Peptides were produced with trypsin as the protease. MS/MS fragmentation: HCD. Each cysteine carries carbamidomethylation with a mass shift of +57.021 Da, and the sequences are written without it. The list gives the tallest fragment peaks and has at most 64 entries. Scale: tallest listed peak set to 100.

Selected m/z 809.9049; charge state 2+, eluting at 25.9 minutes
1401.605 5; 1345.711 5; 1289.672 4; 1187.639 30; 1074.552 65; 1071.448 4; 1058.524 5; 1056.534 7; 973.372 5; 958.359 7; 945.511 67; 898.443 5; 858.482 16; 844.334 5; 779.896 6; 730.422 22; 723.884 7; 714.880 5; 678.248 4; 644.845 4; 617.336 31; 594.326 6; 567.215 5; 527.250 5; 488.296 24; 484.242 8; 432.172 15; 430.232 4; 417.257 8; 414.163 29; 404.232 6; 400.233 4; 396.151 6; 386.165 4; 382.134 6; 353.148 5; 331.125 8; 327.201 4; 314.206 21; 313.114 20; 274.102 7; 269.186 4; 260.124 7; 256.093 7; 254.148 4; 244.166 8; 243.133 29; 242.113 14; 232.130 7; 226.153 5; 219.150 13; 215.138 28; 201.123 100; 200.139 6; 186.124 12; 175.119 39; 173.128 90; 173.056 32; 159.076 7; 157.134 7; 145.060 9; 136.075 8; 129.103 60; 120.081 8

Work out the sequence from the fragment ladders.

Given a precursor m/z of 809.9049 and a charge of 2+, the neutral mass equals 1617.795 Da.

Stepping through the y ions from the C-terminus, beginning from water plus a proton (19.018):
y1 175.119: +156.101 = R
y3 417.257: +242.138 = a gap that could be E + L/I, or K + N
y4 488.296: +71.039 = A
y5 617.336: +129.040 = E
y6 730.422: +113.086 = L/I
y7 858.482: +128.060 = Q
y8 945.511: +87.029 = S
y9 1074.552: +129.041 = E
y10 1187.639: +113.087 = L/I
y12 1345.711: +158.072 = a gap that could be A + S, or G + T
Between the last y ion and the whole peptide (MH+): 273.09 = a gap that could be S + W

b ladder as read from the N-terminus, with a proton (1.007) as the base:
b(n) 173.056: +172.049 = a gap that could be D + G
b(n) 274.102: +101.046 = T
b(n) 331.125: +57.023 = G
b(n) 432.172: +101.047 = T

Partial sequence: (172.049 Da)TGTLESQLEA(242.138 Da)R. L stands for leucine or isoleucine, which have the same mass.

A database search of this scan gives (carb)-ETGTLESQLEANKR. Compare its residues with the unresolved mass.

172.049 = (carb)-E (calculated 172.048)
242.138 = NK (calculated 242.138)
The whole peptide comes to 1617.796 Da, against 1617.795 measured.

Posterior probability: 99%
Peak annotations: 945.511 (y8); 1074.552 (y9); 175.119 (y1); 173.056 (b1); 617.336 (y5); 1187.639 (y10); 243.133 (internal LE); 414.163 (b4-H2O); 215.138 (internal TL); 488.296 (y4); 730.422 (y6); 313.114 (b3-H2O); 858.482 (y7); 432.172 (b4); 242.113 (internal TGT-H2O); 145.060 (a1); 331.125 (b3); 417.257 (y3); 274.102 (b2); 1056.534 (y9-H2O); 159.076 (internal TG); 256.093 (b2-H2O); 723.884 (y13(2+)); 260.124 (internal TGT); 594.326 (y10(2+)); 527.250 (b5-H2O); 714.880 (y13-H2O(2+)); 1345.711 (y12); 400.233 (y3-NH3); 644.845 (y11(2+))